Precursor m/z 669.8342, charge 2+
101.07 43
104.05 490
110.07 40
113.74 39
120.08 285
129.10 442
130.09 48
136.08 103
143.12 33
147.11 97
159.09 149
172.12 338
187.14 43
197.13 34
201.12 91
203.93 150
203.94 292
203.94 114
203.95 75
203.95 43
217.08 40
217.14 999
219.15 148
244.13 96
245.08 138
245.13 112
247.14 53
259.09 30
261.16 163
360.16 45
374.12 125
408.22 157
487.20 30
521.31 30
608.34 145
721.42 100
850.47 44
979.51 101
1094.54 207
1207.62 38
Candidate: MLDEEISLFNK
How sure: 0.99
Modified residues: none
Elemental formula: C59H95N13O20S
Theoretical neutral mass: 1337.6537 Da
Error: +0.1 ppm
Cleavages seen: 10 of 10
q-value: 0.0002
Order not shown by the fragments: none
Fragment assignments: 104.05 is M immonium, 120.08 is F immonium, 129.10 is y1-H2O, 130.09 is y1-NH3, 147.11 is y1, 201.12 is IS internal, 217.08 is DE-CO internal, 217.14 is a2, 244.13 is y2-NH3, 245.08 is DE internal, 245.13 is b2, 259.09 is EE internal, 261.16 is y2, 360.16 is b3, 374.12 is DEE internal, 408.22 is y3, 487.20 is LDEE internal, 521.31 is y4, 608.34 is y5, 721.42 is y6, 850.47 is y7, 979.51 is y8, 1094.54 is y9, 1207.62 is y10

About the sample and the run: Protein cleavage by trypsin. Recorded on Q Exactive.